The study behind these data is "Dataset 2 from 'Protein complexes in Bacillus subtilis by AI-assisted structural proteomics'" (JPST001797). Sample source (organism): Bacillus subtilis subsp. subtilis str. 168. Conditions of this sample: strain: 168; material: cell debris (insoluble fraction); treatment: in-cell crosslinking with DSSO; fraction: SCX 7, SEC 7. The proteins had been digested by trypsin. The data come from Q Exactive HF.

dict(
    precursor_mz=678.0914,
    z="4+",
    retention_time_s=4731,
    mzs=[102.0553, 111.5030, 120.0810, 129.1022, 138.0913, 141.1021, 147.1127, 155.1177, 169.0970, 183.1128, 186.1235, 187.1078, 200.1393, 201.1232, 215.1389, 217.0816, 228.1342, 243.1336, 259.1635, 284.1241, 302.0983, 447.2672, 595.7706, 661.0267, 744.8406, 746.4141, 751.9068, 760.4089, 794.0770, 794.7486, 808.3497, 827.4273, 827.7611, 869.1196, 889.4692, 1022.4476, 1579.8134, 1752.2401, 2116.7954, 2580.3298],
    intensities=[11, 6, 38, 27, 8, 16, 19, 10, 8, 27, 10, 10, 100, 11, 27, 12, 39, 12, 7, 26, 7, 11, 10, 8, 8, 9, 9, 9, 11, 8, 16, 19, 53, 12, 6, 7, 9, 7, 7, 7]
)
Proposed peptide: ELLNTLADHLLANTPADVEEAM(ox)GQK [90%]
Mods: oxidation on M22 | Theoretical neutral mass: 2708.3327 Da | Intensity explained: 26% | Cleavages seen: 6 of 24 | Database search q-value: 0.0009 | Protein: Elongation factor Ts (tsf, P80700) | Residues: 90-114 | Taxon: Bacillus subtilis
Explained peaks: 102.0553 -> a1, 129.1022 -> y1-H2O, 138.0913 -> y2²⁺, 147.1127 -> y1, 215.1389 -> a2, 243.1336 -> b2, 284.1241 -> int. PAD, 595.7706 -> y11²⁺, 760.4089 -> b14²⁺, 808.3497 -> y7, 1022.4476 -> y9